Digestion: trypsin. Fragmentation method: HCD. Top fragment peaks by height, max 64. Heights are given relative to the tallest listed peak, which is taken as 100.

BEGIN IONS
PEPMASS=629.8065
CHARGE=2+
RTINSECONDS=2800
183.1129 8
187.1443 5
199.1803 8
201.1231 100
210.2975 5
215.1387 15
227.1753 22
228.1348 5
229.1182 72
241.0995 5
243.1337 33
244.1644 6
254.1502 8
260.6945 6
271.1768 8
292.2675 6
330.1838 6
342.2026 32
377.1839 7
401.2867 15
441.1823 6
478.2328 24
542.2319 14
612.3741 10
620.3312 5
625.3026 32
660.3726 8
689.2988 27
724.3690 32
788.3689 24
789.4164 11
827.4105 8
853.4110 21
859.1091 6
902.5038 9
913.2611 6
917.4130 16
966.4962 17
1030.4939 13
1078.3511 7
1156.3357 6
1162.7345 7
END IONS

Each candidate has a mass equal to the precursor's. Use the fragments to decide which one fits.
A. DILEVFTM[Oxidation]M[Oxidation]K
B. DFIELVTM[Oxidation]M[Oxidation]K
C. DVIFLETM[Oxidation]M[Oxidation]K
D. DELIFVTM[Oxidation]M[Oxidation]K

Selected: A, DILEVFTM[Oxidation]M[Oxidation]K. b and y ions with a match: 8 for A, 2 for B, 2 for C and 3 for D.

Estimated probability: 99%
Peak annotations: y3+ (441.1823), y4+ (542.2319), y5+ (689.2988), y6+ (788.3689), y7+ (917.4130), y8+ (1030.4939), b2+ (229.1182), b3+ (342.2026), y3-CH4SO+ (377.1839), y4-CH4SO+ (478.2328), y5-CH4SO+ (625.3026), y6-CH4SO+ (724.3690), y7-CH4SO+ (853.4110), y8-CH4SO+ (966.4962), a2+ (201.1231), int(IL-CO) (199.1803), int(LE-CO) (215.1387), int(IL) (227.1753), int(LE) (243.1337)